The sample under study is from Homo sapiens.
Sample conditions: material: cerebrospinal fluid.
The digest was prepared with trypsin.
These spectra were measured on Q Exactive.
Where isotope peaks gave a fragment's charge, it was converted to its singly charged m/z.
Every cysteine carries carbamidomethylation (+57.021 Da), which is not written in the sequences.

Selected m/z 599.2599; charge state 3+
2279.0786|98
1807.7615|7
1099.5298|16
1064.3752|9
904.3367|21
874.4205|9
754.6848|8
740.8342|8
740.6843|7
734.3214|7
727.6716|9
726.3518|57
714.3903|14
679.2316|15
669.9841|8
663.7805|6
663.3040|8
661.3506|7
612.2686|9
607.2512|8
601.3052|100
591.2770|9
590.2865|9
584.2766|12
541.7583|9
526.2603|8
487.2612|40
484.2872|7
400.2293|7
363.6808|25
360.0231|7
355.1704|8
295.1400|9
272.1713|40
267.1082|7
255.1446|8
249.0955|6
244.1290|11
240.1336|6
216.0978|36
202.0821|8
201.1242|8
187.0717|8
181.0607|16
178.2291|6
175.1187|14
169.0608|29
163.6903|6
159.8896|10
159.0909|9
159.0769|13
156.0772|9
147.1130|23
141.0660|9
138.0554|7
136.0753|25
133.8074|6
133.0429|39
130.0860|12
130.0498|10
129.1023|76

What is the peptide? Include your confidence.
EGEDEHPQCLNSQPR (firm, 99%)

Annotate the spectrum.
[(133.0429, "immonium C(cam)"), (159.0769, "a2"), (169.0608, "b2-H2O"), (175.1187, "y1"), (187.0717, "b2"), (255.1446, "y2-NH3"), (272.1713, "y2"), (400.2293, "y3"), (487.2612, "y4"), (541.7583, "y9-NH3^2"), (584.2766, "y5-NH3"), (601.3052, "y5"), (679.2316, "b6-H2O"), (714.3903, "y6"), (740.8342, "y12^2"), (874.4205, "y7"), (904.3367, "b8-H2O"), (1064.3752, "b9-H2O"), (1099.5298, "y9")]